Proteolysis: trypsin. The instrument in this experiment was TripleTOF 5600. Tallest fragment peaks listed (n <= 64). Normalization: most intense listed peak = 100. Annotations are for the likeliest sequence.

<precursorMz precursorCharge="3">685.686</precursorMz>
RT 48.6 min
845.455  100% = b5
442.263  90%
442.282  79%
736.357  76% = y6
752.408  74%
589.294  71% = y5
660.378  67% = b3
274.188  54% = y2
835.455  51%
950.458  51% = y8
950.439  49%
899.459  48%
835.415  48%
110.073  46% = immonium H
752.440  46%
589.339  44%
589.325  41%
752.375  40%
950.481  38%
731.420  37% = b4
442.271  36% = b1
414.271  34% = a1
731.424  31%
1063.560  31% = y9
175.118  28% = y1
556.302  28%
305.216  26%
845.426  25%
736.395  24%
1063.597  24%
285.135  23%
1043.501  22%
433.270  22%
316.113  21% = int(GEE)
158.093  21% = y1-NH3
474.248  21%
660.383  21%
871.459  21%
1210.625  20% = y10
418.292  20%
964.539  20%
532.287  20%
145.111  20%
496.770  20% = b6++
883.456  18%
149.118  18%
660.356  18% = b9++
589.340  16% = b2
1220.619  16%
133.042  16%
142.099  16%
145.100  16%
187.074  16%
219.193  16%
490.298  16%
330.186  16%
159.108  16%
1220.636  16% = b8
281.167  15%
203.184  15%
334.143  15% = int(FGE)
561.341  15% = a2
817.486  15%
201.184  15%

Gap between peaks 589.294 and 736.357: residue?
The observed gap, 147.063, agrees with the residue mass of phenylalanine (F), 147.068.

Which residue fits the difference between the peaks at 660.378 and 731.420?
Observed 71.042, residue mass 71.037, matched to alanine (A).

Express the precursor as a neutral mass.
The calculation (m/z − 1.00728) × 3 returns 2054.036 Da.

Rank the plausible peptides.
[iTRAQ8plex]-HFAANFLDVFGEEVR
How sure: near certain

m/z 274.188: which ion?
m/z 274.188 corresponds to y2, i.e. the last 2 residues (VR), charge 1+.

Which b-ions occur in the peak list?
b1, b2, b3, b4, b5, b6, b8 and b9.

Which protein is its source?
SH2B adaptor protein 2 (SH2B2, A0ABI7W6B6), residues 105 to 119.

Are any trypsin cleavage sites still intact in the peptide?
None present.